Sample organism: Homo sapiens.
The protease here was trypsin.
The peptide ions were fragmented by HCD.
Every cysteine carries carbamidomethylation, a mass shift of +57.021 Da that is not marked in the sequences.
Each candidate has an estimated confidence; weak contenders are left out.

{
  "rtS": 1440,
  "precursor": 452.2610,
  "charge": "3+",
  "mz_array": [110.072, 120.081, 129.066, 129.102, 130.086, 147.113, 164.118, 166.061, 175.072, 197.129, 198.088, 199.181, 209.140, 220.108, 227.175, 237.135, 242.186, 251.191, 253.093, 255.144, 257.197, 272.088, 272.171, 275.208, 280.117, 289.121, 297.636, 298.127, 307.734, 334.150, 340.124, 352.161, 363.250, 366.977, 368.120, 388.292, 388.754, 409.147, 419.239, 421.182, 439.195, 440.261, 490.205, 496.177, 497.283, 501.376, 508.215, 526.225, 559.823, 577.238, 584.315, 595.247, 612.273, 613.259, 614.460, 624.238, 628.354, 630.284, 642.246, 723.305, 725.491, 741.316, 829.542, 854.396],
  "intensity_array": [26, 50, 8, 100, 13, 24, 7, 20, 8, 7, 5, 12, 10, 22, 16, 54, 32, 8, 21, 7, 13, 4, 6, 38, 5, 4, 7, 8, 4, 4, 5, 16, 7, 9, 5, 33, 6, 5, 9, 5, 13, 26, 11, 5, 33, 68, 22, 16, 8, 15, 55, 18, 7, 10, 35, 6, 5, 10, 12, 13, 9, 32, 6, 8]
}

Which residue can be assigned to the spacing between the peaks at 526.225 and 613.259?
The gap equals 87.034 and corresponds to serine (S), which has a residue mass of 87.032.

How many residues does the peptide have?
12 amino acid residues.

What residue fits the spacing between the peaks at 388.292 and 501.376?
The match is leucine or isoleucine (L/I): gap 113.084, residue mass 113.084.

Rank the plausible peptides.
1. VHDSSSQILLKK (high)

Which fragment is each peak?
147.113	y1+
275.208	y2+
388.292	y3+
501.376	y4+
251.191	y4++
614.460	y5+
307.734	y5++
559.823	y10++
628.354	y11++
419.239	y11+++
237.135	b2+
352.161	b3+
439.195	b4+
526.225	b5+
613.259	b6+
741.316	b7+
854.396	b8+
129.102	y1-H2O+
130.086	y1-NH3+
257.197	y2-H2O+
725.491	y6-NH3+
363.250	y6-NH3++
334.150	b3-H2O+
421.182	b4-H2O+
508.215	b5-H2O+
595.247	b6-H2O+
298.127	b6-H2O++
723.305	b7-H2O+
209.140	a2+
175.072	int(SS)
199.181	int(IL-CO)
227.175	int(IL)
242.186	int(LK)
253.093	int(HD)
340.124	int(HDS)
110.072	H immonium